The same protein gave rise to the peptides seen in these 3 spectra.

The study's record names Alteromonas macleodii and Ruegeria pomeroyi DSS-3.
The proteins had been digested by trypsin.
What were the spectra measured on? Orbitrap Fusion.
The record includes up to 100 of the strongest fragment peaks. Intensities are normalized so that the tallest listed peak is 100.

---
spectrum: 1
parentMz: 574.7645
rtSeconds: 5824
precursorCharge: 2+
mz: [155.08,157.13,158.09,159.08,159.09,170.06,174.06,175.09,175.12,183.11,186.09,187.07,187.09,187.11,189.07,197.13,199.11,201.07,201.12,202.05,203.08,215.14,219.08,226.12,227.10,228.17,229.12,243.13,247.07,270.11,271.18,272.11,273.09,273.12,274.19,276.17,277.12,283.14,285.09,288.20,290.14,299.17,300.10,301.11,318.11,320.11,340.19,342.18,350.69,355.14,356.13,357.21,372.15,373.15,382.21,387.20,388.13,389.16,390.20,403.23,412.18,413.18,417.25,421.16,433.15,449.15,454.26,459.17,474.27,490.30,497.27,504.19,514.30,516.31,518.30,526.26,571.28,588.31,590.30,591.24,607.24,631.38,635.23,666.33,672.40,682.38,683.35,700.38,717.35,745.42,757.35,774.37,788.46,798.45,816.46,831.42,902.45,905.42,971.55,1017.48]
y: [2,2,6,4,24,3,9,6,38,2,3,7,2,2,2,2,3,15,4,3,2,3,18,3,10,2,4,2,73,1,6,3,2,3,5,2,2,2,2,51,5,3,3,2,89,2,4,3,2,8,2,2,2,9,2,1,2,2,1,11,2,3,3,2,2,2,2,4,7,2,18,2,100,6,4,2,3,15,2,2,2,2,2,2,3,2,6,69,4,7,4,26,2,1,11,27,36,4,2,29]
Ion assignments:
mz,ion
158.09,y1-NH3
159.08,DA-CO internal
159.09,imm. W
175.09,AM-CO internal
175.12,y1
187.07,DA internal
199.11,PE-CO internal
203.08,AM internal
215.14,EI-CO internal
219.08,a2
227.10,PE internal
243.13,EI internal
247.07,b2
271.18,y2-NH3
288.20,y2
300.10,b3-H2O
318.11,b3
340.19,PEI internal
342.18,y5-NH3^2
350.69,y5^2
389.16,AMW internal
413.18,WPE internal
417.25,y3
421.16,a4
449.15,b4
497.27,y4-NH3
504.19,DAMW internal
514.30,y4
526.26,WPEI internal
607.24,a5
635.23,b5
683.35,y5-NH3
700.38,y5
831.42,y6
902.45,y7
1017.48,y8
Candidates, best first:
  MDAMWPEIR | 99%
Apparently also in the isolation window: KFEILGGAMGENALDR, charge 3, m/z 574.29; its peaks: b2 276.17, y3 403.23, y4 474.27, b4 518.30, y5 588.31, b5 631.38, b7 745.42, y7 774.37, b8 816.46

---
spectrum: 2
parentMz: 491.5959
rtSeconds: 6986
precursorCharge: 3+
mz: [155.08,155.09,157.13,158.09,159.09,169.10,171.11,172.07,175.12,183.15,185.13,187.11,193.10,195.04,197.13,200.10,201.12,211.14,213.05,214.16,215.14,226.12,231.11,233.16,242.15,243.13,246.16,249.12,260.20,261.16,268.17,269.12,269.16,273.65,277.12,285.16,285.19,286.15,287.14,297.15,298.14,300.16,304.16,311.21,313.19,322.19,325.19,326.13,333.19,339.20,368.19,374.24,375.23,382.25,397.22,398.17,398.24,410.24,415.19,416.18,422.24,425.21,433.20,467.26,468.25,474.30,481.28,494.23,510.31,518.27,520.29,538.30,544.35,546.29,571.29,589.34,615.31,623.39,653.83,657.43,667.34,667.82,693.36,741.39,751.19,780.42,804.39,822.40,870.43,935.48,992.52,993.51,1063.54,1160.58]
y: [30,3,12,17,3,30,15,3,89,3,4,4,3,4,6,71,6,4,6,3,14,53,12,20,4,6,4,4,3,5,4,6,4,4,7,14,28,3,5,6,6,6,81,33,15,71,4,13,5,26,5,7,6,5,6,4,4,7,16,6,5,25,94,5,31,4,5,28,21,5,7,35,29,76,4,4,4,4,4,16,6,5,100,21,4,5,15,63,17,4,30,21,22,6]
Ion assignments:
mz,ion
157.13,AL-CO internal
158.09,y1-NH3
169.10,PA internal
171.11,GL internal
175.12,y1
183.15,LP-CO internal
185.13,AL internal
200.10,b3
211.14,LP internal
215.14,LE-CO internal
226.12,PAG internal
233.16,FL-CO internal
242.15,GAL internal
243.13,LE internal
249.12,EF-CO internal
261.16,FL internal
273.65,y4^2
277.12,EF internal
285.19,a4
286.15,y2-H2O
287.14,y2-NH3
300.16,GLE internal
304.16,y2
313.19,b4
339.20,GALP internal
382.25,a5
410.24,b5
415.19,y3-H2O
416.18,y3-NH3
433.20,y3
468.25,y7^2
510.31,a7
520.29,b7-H2O
538.30,b7
546.29,y4
615.31,PAGLEF internal
693.36,y5
780.42,b9
804.39,y6-H2O
822.40,y6
935.48,y7
1063.54,y9
Candidates, best first:
  AGALPAGLEFLEER | 99%

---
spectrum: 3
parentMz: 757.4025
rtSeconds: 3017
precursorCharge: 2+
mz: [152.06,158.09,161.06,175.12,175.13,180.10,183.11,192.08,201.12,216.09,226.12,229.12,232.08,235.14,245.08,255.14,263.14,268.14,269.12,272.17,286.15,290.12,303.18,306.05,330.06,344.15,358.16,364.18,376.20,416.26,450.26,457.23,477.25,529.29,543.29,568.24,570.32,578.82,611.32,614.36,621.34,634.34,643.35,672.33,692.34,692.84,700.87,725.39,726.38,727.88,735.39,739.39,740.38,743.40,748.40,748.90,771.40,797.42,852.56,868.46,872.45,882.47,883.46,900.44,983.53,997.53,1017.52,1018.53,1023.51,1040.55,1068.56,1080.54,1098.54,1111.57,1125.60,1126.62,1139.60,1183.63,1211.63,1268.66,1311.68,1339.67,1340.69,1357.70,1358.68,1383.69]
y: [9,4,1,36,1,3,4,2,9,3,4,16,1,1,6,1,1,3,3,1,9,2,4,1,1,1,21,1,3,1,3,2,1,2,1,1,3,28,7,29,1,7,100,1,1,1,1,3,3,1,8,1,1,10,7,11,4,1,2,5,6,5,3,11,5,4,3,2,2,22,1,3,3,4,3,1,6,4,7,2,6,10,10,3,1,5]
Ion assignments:
mz,ion
158.09,y1-NH3
175.12,y1
201.12,a2
229.12,b2
245.08,DE internal
286.15,y2-NH3
303.18,y2
344.15,DEV internal
358.16,b3
416.26,y3
450.26,y7^2
457.23,b4
529.29,y9^2
570.32,y10-NH3^2
578.82,y10^2
614.36,y5
634.34,y11-H2O^2
643.35,y11^2
692.34,y12-NH3^2
692.84,y12-NH3^2 isotope
700.87,y12^2
725.39,y6-H2O
726.38,y6-NH3
743.40,y6
748.40,p-H2O^2
748.90,p-NH3^2
771.40,b7
872.45,a8
882.47,y7-NH3
900.44,b8
983.53,y8-NH3
1040.55,y9-NH3
1080.54,b10-H2O
1098.54,b10
1183.63,a11
1211.63,b11
1268.66,y11-NH3
1311.68,a12
1339.67,b12
1340.69,b12 isotope
1383.69,y12-NH3
Candidates, best first:
  IDEVGTREPTIQR | 99%

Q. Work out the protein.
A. Protein translocase subunit SecD (secD, Q5LR11, Ruegeria pomeroyi).

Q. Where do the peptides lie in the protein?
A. MDAMWPEIR (93-101), IDEVGTREPTIQR (196-208), AGALPAGLEFLEER (365-378).

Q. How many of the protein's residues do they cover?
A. 36 of its 553 residues (7%).